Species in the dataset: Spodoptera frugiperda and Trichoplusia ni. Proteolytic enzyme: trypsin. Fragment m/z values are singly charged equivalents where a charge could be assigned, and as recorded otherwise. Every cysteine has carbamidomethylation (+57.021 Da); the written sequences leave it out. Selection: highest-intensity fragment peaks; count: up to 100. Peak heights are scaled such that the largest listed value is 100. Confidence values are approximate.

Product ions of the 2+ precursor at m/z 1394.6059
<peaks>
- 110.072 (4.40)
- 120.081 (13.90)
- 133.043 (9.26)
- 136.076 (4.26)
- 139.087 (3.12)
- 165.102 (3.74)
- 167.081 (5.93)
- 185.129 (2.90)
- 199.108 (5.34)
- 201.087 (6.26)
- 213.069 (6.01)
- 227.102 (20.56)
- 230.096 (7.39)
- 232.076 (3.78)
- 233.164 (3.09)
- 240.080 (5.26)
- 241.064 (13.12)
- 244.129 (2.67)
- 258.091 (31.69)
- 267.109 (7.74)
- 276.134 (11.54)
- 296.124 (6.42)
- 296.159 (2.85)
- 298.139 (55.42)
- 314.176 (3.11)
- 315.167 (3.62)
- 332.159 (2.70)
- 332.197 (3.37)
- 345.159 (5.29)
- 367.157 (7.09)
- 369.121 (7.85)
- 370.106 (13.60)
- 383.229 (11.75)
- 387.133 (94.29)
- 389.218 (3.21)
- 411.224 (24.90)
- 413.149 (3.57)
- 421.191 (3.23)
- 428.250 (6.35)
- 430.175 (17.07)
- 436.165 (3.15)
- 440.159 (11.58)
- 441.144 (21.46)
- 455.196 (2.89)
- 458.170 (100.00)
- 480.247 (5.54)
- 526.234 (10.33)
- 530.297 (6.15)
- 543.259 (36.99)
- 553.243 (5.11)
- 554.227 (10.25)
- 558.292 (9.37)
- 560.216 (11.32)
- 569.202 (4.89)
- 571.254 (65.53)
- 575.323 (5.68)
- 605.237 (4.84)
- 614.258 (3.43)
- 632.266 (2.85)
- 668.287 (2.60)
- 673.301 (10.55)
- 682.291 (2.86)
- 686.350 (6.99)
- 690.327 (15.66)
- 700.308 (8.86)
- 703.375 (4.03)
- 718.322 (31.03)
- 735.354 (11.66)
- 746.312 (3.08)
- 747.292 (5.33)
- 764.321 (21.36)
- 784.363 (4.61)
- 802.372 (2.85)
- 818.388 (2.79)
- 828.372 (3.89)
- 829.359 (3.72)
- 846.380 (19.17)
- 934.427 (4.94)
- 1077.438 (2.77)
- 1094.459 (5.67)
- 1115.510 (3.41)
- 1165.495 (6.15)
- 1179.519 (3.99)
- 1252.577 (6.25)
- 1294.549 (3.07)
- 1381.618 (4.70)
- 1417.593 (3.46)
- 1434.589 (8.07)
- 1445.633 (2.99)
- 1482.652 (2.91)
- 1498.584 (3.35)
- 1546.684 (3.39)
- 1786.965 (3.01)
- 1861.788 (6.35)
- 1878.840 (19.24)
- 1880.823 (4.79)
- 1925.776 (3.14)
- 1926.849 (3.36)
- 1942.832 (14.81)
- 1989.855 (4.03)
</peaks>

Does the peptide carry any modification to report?
Yes; oxidation on M13.

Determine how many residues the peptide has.
24 residues.

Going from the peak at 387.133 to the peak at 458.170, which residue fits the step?
gap=71.037; residue=alanine (A); residue mass=71.037

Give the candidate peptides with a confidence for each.
CPEALFQPSFLGM[+15.9949]EACGIHETTYN [high, 99%]

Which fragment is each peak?
H immonium at 110.072 | F immonium at 120.081 | a1 at 133.043 | Y immonium at 136.076 | internal AL at 185.129 | internal PE-CO at 199.108 | internal EA at 201.087 | internal PE at 227.102 | a2 at 230.096 | internal AC at 232.076 | b2-H2O at 240.080 | b2 at 258.091 | internal HE at 267.109 | internal FQ at 276.134 | y2 at 296.124 | internal PEA at 298.139 | internal PSF at 332.159 | internal ALF at 332.197 | b3-H2O at 369.121 | b3 at 387.133 | internal LFQ at 389.218 | internal PEAL at 411.224 | a4 at 430.175 | b4-H2O at 440.159 | b4 at 458.170 | a5 at 543.259 | b5-H2O at 553.243 | internal PEALF at 558.292 | b5 at 571.254 | internal PEALFQ at 686.350 | a6 at 690.327 | b6-H2O at 700.308 | b6 at 718.322 | y6-H2O at 746.312 | y6-NH3 at 747.292 | y6 at 764.321 | a7 at 818.388 | b7-H2O at 828.372 | b7-NH3 at 829.359 | b7 at 846.380 | y8 at 934.427 | y9-NH3 at 1077.438 | y9 at 1094.459 | y10 at 1165.495 | y13-CH4SO at 1434.589 | y13 at 1498.584 | y17-CH4SO at 1878.840 | y17 at 1942.832

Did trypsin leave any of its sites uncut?
Zero.